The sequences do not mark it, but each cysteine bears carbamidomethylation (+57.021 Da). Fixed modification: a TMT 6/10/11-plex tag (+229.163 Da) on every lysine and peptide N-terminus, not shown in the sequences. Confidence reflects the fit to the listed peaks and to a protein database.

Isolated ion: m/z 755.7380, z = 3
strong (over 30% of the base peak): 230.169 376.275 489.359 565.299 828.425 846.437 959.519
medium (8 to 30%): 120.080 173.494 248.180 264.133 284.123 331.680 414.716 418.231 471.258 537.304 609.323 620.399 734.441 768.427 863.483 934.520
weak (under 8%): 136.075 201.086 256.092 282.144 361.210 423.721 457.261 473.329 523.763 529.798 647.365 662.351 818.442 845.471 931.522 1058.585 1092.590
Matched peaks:
376.275 y1
489.359 y2
620.399 y3
734.441 y4
863.483 y5
934.520 y6
1092.590 y8
361.210 b1
418.231 b2
565.299 b3
662.351 b4
846.437 b6
959.519 b7
1058.585 b8
845.471 y5-H2O
828.425 b6-H2O
537.304 a3
818.442 a6
931.522 a7
201.086 int AE
264.133 int PPS-H2O
282.144 int PPS
609.323 int PPSIVD
120.080 immonium F
230.169 cleaved tag
Top hit: MGFPPSIVDSAAENMIK, 99%
Modified residues: only the fixed ones
Intensity explained: 80%
Protein match: Succinate--CoA ligase [ADP-forming] subunit beta, mitochondrial (SUCLA2, O97580)
Residues: 188-204
Organism: Sus scrofa
Stretches of unproven order: P5-S6, S10-A11

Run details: The sample was sourced from Sus scrofa domesticus. Sample conditions: strain: Large White; material: myocardial tissue. The proteins had been digested by trypsin. Fragment spectra were generated by HCD and measured on Orbitrap Fusion.